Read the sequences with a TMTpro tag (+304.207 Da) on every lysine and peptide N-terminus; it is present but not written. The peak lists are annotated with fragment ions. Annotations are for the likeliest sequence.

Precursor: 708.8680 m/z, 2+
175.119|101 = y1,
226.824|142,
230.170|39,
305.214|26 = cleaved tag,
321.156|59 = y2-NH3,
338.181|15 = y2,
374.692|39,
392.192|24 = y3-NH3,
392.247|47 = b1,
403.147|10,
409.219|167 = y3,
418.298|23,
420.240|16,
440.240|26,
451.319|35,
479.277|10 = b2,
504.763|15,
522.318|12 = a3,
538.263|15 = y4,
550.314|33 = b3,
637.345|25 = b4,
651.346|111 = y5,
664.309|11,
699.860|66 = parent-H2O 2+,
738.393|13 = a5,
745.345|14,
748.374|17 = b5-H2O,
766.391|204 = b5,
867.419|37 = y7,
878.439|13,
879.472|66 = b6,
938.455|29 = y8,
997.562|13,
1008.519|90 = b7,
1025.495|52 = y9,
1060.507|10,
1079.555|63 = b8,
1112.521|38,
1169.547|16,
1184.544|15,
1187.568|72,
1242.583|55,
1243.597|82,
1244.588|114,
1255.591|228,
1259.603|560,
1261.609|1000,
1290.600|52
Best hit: SSASEIEAYR (confidence 0.99)
Molecular formula: C54[13C]7H98N14[15N]2O22
Precursor mass error: -0.2 ppm
Intensity explained: 33%
Bond coverage: 9 of 9

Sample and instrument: Derived from Bdellovibrio bacteriovorus HD100. Recorded for this sample: strain: HD100 and K-12 MG1655; material: cell pellet; genotype: wild type; medium: Ca/HEPES buffer. Enzyme: trypsin. The spectra were recorded on Orbitrap Fusion Lumos.